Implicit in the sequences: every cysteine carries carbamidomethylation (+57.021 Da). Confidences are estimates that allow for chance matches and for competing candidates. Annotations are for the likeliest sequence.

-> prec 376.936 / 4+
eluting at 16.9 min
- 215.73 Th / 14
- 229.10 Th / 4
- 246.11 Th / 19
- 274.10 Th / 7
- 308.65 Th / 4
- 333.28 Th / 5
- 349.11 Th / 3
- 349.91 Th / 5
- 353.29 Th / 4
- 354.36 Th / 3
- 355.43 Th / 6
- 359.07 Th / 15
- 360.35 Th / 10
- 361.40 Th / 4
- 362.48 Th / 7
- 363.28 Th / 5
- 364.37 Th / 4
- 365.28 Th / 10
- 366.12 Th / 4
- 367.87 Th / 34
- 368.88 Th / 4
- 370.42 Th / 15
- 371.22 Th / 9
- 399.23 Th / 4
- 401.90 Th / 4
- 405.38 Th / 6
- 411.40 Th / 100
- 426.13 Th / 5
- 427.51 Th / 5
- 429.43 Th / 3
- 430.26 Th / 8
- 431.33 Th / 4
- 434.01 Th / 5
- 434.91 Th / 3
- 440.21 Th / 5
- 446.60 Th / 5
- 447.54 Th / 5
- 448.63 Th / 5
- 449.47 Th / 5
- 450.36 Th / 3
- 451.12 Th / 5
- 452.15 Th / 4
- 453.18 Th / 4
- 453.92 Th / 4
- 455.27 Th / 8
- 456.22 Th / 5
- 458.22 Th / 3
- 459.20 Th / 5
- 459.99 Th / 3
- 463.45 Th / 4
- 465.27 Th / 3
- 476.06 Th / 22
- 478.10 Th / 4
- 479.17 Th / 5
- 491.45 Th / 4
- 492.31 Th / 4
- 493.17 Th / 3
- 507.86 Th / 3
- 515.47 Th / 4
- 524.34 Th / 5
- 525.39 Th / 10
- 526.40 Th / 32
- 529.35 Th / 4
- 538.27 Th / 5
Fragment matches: y3 +GEK (333.28); y4(2+) +P (215.73); y11(3+) (411.40); b2 +CL (274.10); b4 +PS (458.22); a2 (246.11)
Ranking:
* CLPSHELTHPGEK - 99%
Modified residues: only the fixed ones
Monoisotopic mass: 1503.7140 Da
Matched intensity: 28%
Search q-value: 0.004
Cleavage: one end was not made by the enzyme
Order taken from the database: C1-L2, P3-S4, H5-H9, G11-K13

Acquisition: Sample details: run type: standard; material: synthetic tryptic peptide pool. For these measurements the instrument was Orbitrap Fusion ETD and fragmentation was done by CID. Fragments were measured at unit resolution, so match them within 0.5 m/z. These are synthetic peptides, not a digest.